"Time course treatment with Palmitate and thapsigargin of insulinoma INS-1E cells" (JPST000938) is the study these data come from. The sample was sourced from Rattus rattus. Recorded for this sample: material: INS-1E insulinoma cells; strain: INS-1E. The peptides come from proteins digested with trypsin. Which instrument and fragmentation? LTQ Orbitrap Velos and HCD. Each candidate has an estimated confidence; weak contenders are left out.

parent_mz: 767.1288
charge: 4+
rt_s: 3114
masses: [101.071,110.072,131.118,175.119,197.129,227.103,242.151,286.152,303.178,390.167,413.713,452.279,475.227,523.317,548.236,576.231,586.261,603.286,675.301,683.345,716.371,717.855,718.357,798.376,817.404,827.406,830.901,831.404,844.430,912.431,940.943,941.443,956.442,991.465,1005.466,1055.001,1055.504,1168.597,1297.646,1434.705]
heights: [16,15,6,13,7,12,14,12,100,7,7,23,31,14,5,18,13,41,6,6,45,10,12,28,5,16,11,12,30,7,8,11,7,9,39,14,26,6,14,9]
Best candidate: [iTRAQ8plex]-FAC[Carbamidomethyl]N[Deamidated]GTVIEHPEYGEVIQLQGDQR
Assignment confidence: near certain, 99%
Modifications: an iTRAQ 8-plex tag on the N-terminus, carbamidomethylation on C3 and deamidation on N4
Calculated monoisotopic mass: 3064.4867 Da
Matched intensity: 95%
Bond coverage: 20 of 23
Peak identities:
  101.071 immonium Q
  110.072 immonium H
  175.119 y1
  227.103 PE internal
  242.151 IQ internal
  286.152 y2-NH3
  303.178 y2
  390.167 PEY internal
  413.713 y7-H2O++
  452.279 b1
  475.227 y4
  523.317 b2
  576.231 PEYGE internal
  586.261 y5-NH3
  603.286 y5
  675.301 PEYGEV internal
  683.345 b3
  716.371 y6
  717.855 b10++
  718.357 b10++ isotope
  798.376 b4
  827.406 y7-NH3
  830.901 b12++
  831.404 b12++ isotope
  844.430 y7
  912.431 b13++
  940.943 b14++
  941.443 b14++ isotope
  956.442 b6
  1005.466 b15++
  1055.001 b16++
  1055.504 b7
  1168.597 b8
  1297.646 b9
  1434.705 b10